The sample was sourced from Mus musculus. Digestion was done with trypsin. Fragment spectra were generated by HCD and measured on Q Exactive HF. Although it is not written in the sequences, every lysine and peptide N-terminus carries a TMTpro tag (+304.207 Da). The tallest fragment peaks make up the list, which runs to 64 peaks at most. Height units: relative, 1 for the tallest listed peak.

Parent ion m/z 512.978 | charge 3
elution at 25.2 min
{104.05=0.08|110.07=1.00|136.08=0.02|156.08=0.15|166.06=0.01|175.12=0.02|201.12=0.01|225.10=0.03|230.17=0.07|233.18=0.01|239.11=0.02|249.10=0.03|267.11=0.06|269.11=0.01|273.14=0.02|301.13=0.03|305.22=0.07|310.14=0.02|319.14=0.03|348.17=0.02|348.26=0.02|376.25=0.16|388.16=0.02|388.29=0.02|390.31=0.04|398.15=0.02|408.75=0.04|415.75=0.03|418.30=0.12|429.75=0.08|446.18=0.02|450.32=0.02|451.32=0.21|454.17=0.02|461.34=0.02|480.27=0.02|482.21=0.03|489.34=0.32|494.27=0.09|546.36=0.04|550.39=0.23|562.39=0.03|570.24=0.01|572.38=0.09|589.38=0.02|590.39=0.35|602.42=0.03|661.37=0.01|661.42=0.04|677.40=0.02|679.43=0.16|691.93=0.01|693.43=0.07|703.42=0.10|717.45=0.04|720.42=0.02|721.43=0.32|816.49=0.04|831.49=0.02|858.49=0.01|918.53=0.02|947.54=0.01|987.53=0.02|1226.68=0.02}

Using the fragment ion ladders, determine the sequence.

Precursor (3+) at m/z 512.978: neutral mass 1535.912 Da.

The y ions, taken from the C-terminus, build up from water plus a proton (19.018):
y1 451.32: +432.30 = K(+304.21)
y2 550.39: +99.07 = V
y3 679.43: +129.04 = E
y4 816.49: +137.06 = H
y5 947.54: +131.05 = M
Gap between the last y ion and the whole peptide (MH+): 589.38 = a stretch that the mass alone does not identify

b ions read from the N-terminal end; the starting point is a proton (1.007):
b1 418.30: +417.29 = L/I with the terminal +304.21
b2 489.34: +71.04 = A
b3 590.39: +101.05 = T
b4 721.43: +131.04 = M
b5 858.49: +137.06 = H
b6 987.53: +129.04 = E
From the final b ion to the full peptide (MH+, water subtracted): 531.38 = possibly K(+304.21) + V

Sequence matched: IATMHEVK (theoretical mass 1535.899 Da). The steps do not tell L from I, so the letters chosen there are not shown by the ladders.

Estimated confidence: 99%
Peak annotations: imm(M) at 104.05; imm(H) at 110.07; int. HE-CO at 239.11; int. HE-H2O at 249.10; int. HE at 267.11; int. MH at 269.11; whole tag at 305.22; a1 at 390.31; int. MHE at 398.15; y4++ at 408.75; b1 at 418.30; b5++ at 429.75; y1 at 451.32; a2 at 461.34; b2 at 489.34; b6++ at 494.27; y2 at 550.39; a3 at 562.39; b3-H2O at 572.38; b3 at 590.39; y3-H2O at 661.42; y3 at 679.43; a4 at 693.43; b4-H2O at 703.42; b4 at 721.43; y4 at 816.49; b5 at 858.49; y5 at 947.54; b6 at 987.53